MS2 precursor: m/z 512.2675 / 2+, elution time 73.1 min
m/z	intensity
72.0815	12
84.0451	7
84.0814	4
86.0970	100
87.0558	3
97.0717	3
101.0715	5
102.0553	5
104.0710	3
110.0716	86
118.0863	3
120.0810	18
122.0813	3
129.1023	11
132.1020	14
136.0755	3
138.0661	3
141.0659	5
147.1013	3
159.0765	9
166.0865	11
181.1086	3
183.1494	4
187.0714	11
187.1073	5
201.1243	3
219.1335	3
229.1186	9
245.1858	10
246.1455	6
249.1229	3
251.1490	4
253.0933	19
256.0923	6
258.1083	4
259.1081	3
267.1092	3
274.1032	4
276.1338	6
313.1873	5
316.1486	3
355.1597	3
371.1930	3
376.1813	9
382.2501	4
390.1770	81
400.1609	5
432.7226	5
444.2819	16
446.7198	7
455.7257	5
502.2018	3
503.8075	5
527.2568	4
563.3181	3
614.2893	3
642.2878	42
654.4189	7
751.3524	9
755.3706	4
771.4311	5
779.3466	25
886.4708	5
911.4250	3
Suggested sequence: HDFIEHIL - 0.99
Molecular formula: C48H70N12O13 | Backbone bonds with an ion: 6 of 7 | Neutral mass: 1022.520 Da | Order not shown by the fragments: I4-E5
Annotated peaks: E-H2O immonium = 84.0451; L/I immonium = 86.0970; E immonium = 102.0553; H immonium = 110.0716; F immonium = 120.0810; y(1) = 132.1020; y(2) = 245.1858; HI internal = 251.1490; b(2) = 253.0933; EH internal = 267.1092; b(6)^2 = 390.1770; b(3) = 400.1609; b(7)^2 = 446.7198; FIEH internal = 527.2568; a(5) = 614.2893; b(5) = 642.2878; a(6) = 751.3524; b(6) = 779.3466; y(7) = 886.4708

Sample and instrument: Derived from Homo sapiens. Recorded for this sample: strain: HMy2.C1R transfected with HLA-B*40:02; material: B lymphoblastoid cells; extract: HLA class I-bound peptides (W6/32 immunoaffinity, acid elution). Data were acquired on peptides that had not been treated with a protease. Run on Q Exactive, fragmented with HCD.